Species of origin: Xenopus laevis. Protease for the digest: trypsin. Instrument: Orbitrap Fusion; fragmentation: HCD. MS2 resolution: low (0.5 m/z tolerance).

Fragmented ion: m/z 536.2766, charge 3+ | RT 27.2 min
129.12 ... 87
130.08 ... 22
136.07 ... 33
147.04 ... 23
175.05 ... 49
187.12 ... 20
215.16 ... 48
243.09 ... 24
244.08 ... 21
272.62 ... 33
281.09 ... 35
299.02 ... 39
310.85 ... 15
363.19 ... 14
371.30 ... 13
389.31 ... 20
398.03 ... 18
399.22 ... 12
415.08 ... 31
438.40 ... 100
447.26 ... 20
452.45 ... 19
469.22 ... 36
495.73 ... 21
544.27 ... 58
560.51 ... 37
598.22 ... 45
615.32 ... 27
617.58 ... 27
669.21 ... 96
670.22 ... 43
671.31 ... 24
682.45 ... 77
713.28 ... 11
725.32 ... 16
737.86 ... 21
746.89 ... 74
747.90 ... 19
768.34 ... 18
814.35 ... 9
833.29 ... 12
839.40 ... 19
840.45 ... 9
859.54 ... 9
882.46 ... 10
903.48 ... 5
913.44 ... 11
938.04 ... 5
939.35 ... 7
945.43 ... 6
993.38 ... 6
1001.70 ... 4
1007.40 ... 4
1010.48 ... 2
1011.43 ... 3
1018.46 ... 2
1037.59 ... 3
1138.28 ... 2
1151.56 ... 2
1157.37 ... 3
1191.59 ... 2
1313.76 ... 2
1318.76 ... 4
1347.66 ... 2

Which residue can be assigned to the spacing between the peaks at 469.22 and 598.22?
The separation is 129.00, consistent with glutamate (E) at residue mass 129.04.

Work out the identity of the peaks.
y1 175.05, y3 469.22, y4 598.22, y5 669.21, y6 768.34, y7 882.46, y8 1010.48, b5++ 299.02, b6 725.32, b6++ 363.19, b7 839.40, y8-NH3 993.38, imm Y 136.07, y5 iso1 670.22, b7 iso1 840.45

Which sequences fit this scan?
KHIFAQNVAEYMR (firm, 99%)

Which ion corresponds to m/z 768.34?
The peak at m/z 768.34 is the ion y6, which here means the last 6 residues (VAEYMR), charge 1+.

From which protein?
Large ribosomal subunit protein uL18A (rpl5-a, P15125), residues 197 to 209; number of other genes with the same peptide: 2.